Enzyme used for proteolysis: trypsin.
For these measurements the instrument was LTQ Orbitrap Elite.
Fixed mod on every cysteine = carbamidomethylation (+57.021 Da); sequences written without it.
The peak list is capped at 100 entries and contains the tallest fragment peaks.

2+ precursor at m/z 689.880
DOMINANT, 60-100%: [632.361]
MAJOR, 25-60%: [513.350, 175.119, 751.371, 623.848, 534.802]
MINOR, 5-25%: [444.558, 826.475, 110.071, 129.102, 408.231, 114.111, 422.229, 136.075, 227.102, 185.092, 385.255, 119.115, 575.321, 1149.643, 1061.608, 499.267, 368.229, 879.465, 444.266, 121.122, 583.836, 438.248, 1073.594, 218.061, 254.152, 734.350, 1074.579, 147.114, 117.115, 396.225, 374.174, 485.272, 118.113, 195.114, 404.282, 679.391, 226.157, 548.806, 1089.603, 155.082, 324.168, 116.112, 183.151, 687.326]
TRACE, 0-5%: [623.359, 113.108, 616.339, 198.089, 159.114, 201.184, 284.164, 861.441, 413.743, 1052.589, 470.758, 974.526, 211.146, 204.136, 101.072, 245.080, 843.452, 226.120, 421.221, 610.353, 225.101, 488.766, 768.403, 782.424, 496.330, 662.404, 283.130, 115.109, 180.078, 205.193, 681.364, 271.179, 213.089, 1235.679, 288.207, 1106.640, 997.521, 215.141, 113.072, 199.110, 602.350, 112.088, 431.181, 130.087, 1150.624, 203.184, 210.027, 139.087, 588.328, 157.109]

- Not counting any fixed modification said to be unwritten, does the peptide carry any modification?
  No, there is none to report.

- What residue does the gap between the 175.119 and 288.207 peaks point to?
  The residue mass of leucine or isoleucine (L/I) is 113.084, which matches the gap of 113.088.

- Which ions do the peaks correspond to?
  y1 +R: 175.119
y2 +L: 288.207
y3 +P: 385.255
y4 +K: 513.350
y7 +PTD: 826.475
y7++: 413.743
y10++ +PSR: 583.836
y11++ +P: 632.361
b2 +DP: 213.089
b7: 751.371
y1-H2O: 157.109
y2-NH3: 271.179
y3-NH3: 368.229
y4-NH3: 496.330
y9-NH3: 1052.589
y10-NH3: 1149.643
y10-NH3++: 575.321
y11-H2O++: 623.359
y11-NH3++: 623.848
b7-NH3: 734.350
a2: 185.092
parent-NH3++: 681.364
internal-PL-CO: 183.151
internal-PP: 195.114
internal-PT: 199.110
internal-PL: 211.146
internal-PPSR: 438.248
immonium R-NH3: 112.088

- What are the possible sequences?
  DPPSRPTDKPLR
Match confidence: probable
Next best: none close

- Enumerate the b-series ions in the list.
  b2 and b7.